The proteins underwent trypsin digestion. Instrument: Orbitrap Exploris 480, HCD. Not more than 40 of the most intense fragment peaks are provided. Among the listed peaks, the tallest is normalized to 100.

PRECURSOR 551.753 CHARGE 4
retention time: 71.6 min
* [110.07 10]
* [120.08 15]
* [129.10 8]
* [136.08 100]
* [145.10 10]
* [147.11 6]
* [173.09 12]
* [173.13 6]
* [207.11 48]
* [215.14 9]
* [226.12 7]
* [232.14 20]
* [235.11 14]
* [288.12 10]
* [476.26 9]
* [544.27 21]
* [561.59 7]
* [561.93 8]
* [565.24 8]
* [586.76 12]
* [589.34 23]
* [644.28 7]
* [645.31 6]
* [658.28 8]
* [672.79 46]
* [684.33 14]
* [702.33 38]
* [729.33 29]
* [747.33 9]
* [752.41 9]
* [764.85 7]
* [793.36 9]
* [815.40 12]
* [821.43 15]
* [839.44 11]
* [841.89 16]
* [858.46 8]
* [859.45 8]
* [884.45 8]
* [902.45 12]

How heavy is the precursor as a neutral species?
From (m/z − 1.00728) × 4 we get 2202.983 Da.

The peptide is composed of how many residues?
21 amino acid residues.

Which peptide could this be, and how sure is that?
AYTADPGALGDYGHLHSMDGR
Estimated confidence: 0.99

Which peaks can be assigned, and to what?
110.07 [imm. H]; 136.08 [imm. Y]; 145.10 [internal TA-CO]; 173.09 [internal TA]; 207.11 [a2]; 226.12 [internal PGA]; 232.14 [y2]; 235.11 [b2]; 288.12 [internal TAD]; 561.59 [y16^3]; 561.93 [y16^3 13C]; 565.24 [y5]; 586.76 [y10^2]; 644.28 [y11^2]; 672.79 [y12^2]; 729.33 [y13^2]; 747.33 [b8]; 764.85 [y14^2]; 793.36 [y15^2]; 841.89 [y16^2]